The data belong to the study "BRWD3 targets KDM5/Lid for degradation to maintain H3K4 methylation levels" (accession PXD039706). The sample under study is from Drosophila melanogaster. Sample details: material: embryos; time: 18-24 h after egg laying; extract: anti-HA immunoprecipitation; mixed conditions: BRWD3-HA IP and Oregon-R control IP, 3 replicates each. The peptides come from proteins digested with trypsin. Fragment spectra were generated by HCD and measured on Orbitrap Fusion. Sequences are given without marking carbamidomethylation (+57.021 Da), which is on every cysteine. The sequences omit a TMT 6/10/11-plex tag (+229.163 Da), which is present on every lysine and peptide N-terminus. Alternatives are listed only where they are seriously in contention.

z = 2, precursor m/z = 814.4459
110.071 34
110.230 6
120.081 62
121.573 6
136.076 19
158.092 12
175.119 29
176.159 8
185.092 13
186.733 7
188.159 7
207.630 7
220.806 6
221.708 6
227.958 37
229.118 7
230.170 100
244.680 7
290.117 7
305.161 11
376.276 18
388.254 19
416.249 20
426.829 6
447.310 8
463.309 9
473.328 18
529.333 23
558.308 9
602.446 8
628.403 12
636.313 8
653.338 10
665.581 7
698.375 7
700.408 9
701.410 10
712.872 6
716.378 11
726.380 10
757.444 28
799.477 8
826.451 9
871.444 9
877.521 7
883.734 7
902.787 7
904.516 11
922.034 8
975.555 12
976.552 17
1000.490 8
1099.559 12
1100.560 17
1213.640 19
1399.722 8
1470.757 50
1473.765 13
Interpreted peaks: imm F 120.081, y1-NH3 158.092, y1 175.119, cleaved tag 230.170, y2-NH3 305.161, a1 388.254, b1 416.249, b2 529.333, b3 628.403, y5-NH3 636.313, y5 653.338, b4 757.444, y7 871.444, b5 904.516, b6 975.555, y8 1000.490, y9 1099.559, y9 13C 1100.560
Sequence: WLVEFAPSFFR
Match confidence: firm, 99%
Precursor mass error: +0.7 ppm
Matched intensity: 46%
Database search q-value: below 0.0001
Protein match: ATP-dependent RNA helicase DHX8 (pea, A1Z9L3)
Species: Drosophila melanogaster
Observed mass: 1626.877 Da